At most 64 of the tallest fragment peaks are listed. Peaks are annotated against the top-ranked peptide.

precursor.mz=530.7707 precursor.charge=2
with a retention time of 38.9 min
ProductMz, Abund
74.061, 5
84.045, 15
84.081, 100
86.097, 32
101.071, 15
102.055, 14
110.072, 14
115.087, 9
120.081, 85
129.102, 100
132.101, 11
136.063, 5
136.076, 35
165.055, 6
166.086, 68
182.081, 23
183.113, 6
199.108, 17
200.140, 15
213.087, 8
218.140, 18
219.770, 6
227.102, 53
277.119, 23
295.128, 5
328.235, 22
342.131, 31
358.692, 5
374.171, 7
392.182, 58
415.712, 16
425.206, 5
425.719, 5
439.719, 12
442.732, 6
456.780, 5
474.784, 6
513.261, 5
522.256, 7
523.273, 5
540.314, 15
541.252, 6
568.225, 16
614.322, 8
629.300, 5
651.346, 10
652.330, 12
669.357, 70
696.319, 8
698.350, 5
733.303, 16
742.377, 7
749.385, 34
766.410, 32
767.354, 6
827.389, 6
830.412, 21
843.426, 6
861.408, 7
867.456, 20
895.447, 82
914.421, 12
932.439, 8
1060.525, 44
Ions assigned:
mz,ion
166.086,y1 +F
295.128,y2 +E
392.182,y3 +P
733.303,y6 +PDE
861.408,y7 +K
932.439,y8 +A
200.140,b2 +KA
328.235,b3 +K
540.314,b5 +PD
669.357,b6 +E
766.410,b7 +P
895.447,b8 +E
277.119,y2-H2O
374.171,y3-H2O
914.421,y8-H2O
183.113,b2-NH3
651.346,b6-H2O
652.330,b6-NH3
749.385,b7-NH3
439.719,b8-NH3^2
867.456,a8
522.256,p-NH3^2
1060.525,p
199.108,EP-CO internal
213.087,PD internal
227.102,EP internal
342.131,PDE internal
568.225,PDEPE internal
84.045,imm. E-H2O
84.081,imm. K-NH3
102.055,imm. E
120.081,imm. F
Match: KAKPDEPEF - 0.99
Calculated monoisotopic mass: 1059.5237 Da
Share of listed intensity explained: 69%
Bond coverage: 7 of 8
Source protein: DNA cross-link repair 1A protein (DCLRE1A, Q6PJP8)
Species: Homo sapiens
Observed mass: 1059.527 Da
Residues whose order the peaks leave open: P4-D5

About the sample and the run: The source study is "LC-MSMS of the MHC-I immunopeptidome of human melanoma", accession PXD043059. Source species: Homo sapiens. Sample details: extract: MHC class I immunoprecipitated peptides. Data were acquired on peptides that had not been treated with a protease. Instrument used: orbitrap.